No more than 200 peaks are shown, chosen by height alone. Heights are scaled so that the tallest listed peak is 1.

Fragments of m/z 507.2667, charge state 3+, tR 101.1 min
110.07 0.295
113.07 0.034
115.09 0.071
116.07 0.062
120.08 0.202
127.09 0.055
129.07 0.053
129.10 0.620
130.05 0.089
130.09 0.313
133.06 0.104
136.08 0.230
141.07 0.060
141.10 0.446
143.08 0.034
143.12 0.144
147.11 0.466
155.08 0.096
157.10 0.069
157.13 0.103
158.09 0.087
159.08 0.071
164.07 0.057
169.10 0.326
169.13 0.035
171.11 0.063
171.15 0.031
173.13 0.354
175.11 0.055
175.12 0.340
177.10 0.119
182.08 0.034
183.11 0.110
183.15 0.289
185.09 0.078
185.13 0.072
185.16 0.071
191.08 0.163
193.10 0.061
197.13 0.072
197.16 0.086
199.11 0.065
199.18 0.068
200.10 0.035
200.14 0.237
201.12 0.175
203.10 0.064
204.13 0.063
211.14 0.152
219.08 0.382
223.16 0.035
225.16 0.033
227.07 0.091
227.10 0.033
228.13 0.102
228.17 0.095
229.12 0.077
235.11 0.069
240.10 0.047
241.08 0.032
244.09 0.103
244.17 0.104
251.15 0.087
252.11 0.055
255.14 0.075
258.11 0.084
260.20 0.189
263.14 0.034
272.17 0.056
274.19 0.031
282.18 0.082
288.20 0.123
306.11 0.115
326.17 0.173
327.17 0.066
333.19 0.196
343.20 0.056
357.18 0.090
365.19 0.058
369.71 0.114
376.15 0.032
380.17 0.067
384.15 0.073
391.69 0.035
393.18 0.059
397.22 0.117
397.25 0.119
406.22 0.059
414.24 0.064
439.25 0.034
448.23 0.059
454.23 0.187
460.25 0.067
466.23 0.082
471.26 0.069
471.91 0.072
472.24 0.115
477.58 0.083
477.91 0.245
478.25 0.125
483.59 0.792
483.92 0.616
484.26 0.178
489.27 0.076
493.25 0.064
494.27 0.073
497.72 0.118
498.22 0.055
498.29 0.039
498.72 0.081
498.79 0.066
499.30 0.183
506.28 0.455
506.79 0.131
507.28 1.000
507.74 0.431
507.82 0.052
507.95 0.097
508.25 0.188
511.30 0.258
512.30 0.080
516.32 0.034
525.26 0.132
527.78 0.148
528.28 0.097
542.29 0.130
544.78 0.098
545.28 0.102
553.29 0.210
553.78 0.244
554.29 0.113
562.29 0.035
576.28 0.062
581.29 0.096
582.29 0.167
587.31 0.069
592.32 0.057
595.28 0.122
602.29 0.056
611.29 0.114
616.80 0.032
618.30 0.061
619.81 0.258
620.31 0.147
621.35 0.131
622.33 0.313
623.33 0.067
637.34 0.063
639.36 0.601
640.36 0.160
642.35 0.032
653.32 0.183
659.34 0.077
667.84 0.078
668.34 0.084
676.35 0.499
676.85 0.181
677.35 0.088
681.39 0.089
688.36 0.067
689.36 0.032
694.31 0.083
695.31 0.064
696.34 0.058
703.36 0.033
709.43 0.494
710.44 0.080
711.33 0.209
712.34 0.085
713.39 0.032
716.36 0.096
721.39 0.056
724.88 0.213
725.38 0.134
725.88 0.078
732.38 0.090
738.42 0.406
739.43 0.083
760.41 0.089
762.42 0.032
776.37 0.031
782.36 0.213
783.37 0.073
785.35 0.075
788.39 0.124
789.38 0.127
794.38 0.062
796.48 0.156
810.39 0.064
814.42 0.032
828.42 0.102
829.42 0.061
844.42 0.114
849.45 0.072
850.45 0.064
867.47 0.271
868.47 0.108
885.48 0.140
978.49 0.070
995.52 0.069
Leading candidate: APLN(deam)QQEVQNHIK
Probability: 70%
Alternative assignments: APLNQ(deam)QEVQNHIK [25%]
Peak assignments under the best match: y1+ at 147.11, y2+ at 260.20, y4+ at 511.30, y5+ at 639.36, y6+ at 738.42, y6++ at 369.71, y7+ at 867.47, y8+ at 995.52, y9++ at 562.29, y10++ at 619.81, y11++ at 676.35, y12++ at 724.88, y12+++ at 483.59, b2+ at 169.10, b3+ at 282.18, b5+ at 525.26, b6+ at 653.32, b7+ at 782.36, y1-H2O+ at 129.10, y1-NH3+ at 130.09, y4-NH3+ at 494.27, y5-NH3+ at 622.33, y6-NH3+ at 721.39, y7-H2O+ at 849.45, y8-NH3+ at 978.49, y9-H2O++ at 553.29, y9-NH3++ at 553.78, y10-NH3++ at 611.29, y11-NH3++ at 667.84, y12-NH3++ at 716.36, a2+ at 141.10, int(PLN(deam)) at 326.17, int(LN(deam)Q) at 357.18, int(NHI) at 365.19, int(QNH) at 380.17, int(PLN(deam)QQ) at 582.29, int(PLN(deam)QQE) at 711.33, Imm-H at 110.07, y12+++ 13C at 483.92, y12+++ 13C2 at 484.26, y4+ 13C at 512.30, y9-NH3++ 13C at 554.29, y10++ 13C at 620.31, y5-NH3+ 13C at 623.33, y5+ 13C at 640.36, y11-NH3++ 13C at 668.34, y11++ 13C at 676.85, y11++ 13C2 at 677.35, y12++ 13C at 725.38, y12++ 13C2 at 725.88, y6+ 13C at 739.43, y7-H2O+ 13C at 850.45, y7+ 13C at 868.47

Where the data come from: Sample conditions: organism: Synechococcus; treatment: cyanophage infection. Proteins were digested with trypsin. Setup: Q Exactive, HCD.